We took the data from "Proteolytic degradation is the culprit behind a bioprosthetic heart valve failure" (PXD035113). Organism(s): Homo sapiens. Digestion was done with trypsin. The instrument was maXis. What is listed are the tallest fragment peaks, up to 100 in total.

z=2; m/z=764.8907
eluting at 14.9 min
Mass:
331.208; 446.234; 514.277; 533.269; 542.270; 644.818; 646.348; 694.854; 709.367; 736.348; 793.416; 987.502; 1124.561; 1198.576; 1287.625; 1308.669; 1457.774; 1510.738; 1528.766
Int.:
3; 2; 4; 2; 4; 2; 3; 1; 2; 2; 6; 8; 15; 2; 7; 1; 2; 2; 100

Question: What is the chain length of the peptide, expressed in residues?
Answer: It contains 13 residues.

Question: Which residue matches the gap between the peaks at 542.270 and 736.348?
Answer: The difference is 194.078, which corresponds to histidine (H) with carbamidomethylation, residue mass 194.080.

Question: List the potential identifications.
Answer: AAVYHH[Carbamidomethyl]FISDGVR - fairly confident, 90%

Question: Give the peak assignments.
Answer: y3 = 331.208 | y4 = 446.234 | a5 = 514.277 | y5 = 533.269 | b5 = 542.270 | y6 = 646.348 | b6 = 736.348 | y7 = 793.416 | y8 = 987.502 | y9 = 1124.561 | b10 = 1198.576 | y10 = 1287.625 | precursor = 1528.766

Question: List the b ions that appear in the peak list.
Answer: b5, b6 and b10.

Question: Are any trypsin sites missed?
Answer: Missed cleavages: none.

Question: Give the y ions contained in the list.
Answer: y3, y4, y5, y6, y7, y8, y9 and y10.